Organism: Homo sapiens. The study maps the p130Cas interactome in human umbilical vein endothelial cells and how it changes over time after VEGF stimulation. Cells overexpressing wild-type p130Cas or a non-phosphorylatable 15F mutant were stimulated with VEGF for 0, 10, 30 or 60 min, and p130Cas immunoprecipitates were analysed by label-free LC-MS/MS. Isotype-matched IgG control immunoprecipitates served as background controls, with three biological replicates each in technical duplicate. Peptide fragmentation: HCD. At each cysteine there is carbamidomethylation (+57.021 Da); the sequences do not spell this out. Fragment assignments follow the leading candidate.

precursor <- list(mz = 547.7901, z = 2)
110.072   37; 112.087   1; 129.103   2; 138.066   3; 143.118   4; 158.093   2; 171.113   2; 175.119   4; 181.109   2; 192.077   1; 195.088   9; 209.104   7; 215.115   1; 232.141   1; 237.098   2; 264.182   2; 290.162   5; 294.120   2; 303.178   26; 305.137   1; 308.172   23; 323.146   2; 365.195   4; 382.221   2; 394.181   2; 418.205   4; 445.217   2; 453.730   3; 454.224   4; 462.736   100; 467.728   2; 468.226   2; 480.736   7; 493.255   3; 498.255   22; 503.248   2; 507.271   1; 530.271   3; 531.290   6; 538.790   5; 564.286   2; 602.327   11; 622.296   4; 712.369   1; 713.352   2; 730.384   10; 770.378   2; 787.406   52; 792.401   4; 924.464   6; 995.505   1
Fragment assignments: 110.072 H immonium; 112.087 R-NH3 immonium; 143.118 a2; 158.093 y1-NH3; 171.113 b2; 175.119 y1; 181.109 int AH-CO; 195.088 int HG; 209.104 int AH; 215.115 y2-NH3; 232.141 y2; 290.162 b3-H2O; 303.178 y3; 308.172 b3; 323.146 int HGQ; 365.195 b4; 394.181 int AHGQ; 418.205 y4; 453.730 y9-H2O^2; 454.224 y9-NH3^2; 462.736 y9^2; 493.255 b5; 498.255 y10^2; 531.290 y5; 564.286 b6; 602.327 y6; 712.369 y7-H2O; 713.352 y7-NH3; 730.384 y7; 770.378 y8-NH3; 787.406 y8; 792.401 b8; 924.464 y9; 995.505 y10
Candidate peptides: {"VAHGQALDAGR": 0.99}
Formula: C45H75N17O15 | Error: +2.5 ppm | Share of listed intensity explained: 90% | From protein: Breast cancer anti-estrogen resistance protein 1 (BCAR1, P56945) | Protein positions: 556-566 | Species: Homo sapiens | Measured neutral mass: 1093.566 Da